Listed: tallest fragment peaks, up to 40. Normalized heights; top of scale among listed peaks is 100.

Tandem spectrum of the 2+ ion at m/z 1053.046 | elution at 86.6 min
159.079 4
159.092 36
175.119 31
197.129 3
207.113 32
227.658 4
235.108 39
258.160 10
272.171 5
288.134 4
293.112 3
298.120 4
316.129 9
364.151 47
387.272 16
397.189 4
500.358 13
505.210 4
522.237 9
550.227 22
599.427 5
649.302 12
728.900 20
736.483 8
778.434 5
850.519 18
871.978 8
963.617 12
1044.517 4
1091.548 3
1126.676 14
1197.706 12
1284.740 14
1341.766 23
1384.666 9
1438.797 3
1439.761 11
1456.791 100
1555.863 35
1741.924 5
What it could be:
1) AYEWVDGSAYLNHVILVR	almost certain, 99%
Modified residues: none | Chemical formula: C98H145N25O27 | Monoisotopic mass: 2104.0742 Da | Matched intensity: 89% | Cleavages seen: 15 of 17 | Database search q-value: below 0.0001 | Protein match: Fumarylacetoacetate hydrolase (MXAN_6349, Q1CYQ0) | Residues: 78-95 | Protein's organism: Myxococcus xanthus | Measured neutral mass: 2104.077 Da | Order taken from the database: A1-Y2, L16-V17
Fragment matches:
mz,ion
159.092,imm. W
175.119,y1
207.113,a2
235.108,b2
288.134,int EW-CO
293.112,int YE
298.120,int EW-H2O
316.129,int EW
364.151,b3
387.272,y3
500.358,y4
522.237,a4
550.227,b4
599.427,y5
649.302,b5
728.900,y13^2
736.483,y6
778.434,y14^2
850.519,y7
963.617,y8
1126.676,y9
1197.706,y10
1284.740,y11
1341.766,y12
1439.761,y13-NH3
1456.791,y13
1555.863,y14

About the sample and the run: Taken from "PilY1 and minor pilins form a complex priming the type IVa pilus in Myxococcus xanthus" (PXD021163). The origin of the sample is Myxococcus xanthus DK 1622. Sample details: strain: DK1622 derivative. Peptides were produced with trypsin as the protease. The instrument in this experiment was Q Exactive.